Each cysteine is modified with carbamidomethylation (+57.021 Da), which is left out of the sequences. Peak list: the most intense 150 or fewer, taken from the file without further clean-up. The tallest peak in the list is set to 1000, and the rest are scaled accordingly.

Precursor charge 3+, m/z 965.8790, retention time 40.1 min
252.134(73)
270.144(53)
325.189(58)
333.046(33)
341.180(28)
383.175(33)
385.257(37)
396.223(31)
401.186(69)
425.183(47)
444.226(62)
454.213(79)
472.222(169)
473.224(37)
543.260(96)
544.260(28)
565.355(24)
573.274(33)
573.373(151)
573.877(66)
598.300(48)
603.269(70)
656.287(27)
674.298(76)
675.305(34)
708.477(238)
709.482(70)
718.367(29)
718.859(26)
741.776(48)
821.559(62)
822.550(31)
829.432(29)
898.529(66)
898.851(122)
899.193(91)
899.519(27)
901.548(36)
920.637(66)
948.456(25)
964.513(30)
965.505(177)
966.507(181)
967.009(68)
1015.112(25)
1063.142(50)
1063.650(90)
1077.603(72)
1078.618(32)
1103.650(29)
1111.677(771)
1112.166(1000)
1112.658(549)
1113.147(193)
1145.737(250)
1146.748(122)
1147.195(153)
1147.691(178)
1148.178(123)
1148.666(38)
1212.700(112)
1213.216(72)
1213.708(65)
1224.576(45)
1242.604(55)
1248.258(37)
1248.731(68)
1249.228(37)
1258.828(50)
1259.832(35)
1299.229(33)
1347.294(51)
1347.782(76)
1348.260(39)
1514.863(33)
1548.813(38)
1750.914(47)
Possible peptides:
1. AMPTAMAPPGLINKEDIPQVLPILPLR [0.90]
Modified residues: none
Molecular formula: C132H223N33O35S2
Theoretical neutral mass: 2894.6126 Da
Precursor error: +0.9 ppm
Share of listed intensity explained: 46%
Bond coverage: 12 of 26
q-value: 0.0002
Peak labels: 385.257 [y3+]; 708.477 [y6+]; 821.559 [y7+]; 920.637 [y8+]; 1145.737 [y10+]; 573.373 [y10++]; 1258.828 [y11+]; 1063.142 [y19++]; 1111.677 [y20++]; 1147.195 [y21++]; 1212.700 [y22++]; 1347.294 [y25++]; 401.186 [b4+]; 472.222 [b5+]; 603.269 [b6+]; 674.298 [b7+]; 1750.914 [b17+]; 383.175 [b4-H2O+]; 454.213 [b5-H2O+]; 656.287 [b7-H2O+]; 444.226 [a5+]; 252.134 [int PPG]; 270.144 [int PTA]; 325.189 [int PQV]; 473.224 [b5+ isotope]; 573.877 [y10++ isotope]; 675.305 [b7+ isotope]; 709.482 [y6+ isotope]; 1063.650 [y19++ isotope]; 1146.748 [y10+ isotope]; 1147.691 [y21++ isotope]; 1259.832 [y11+ isotope]

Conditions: The material is from Myxococcus xanthus DK 1622. Recorded for this sample: strain: DK1622 background; material: cells. Peptides were generated by digestion with trypsin. Fragmentation: HCD; instrument: Orbitrap Exploris 480.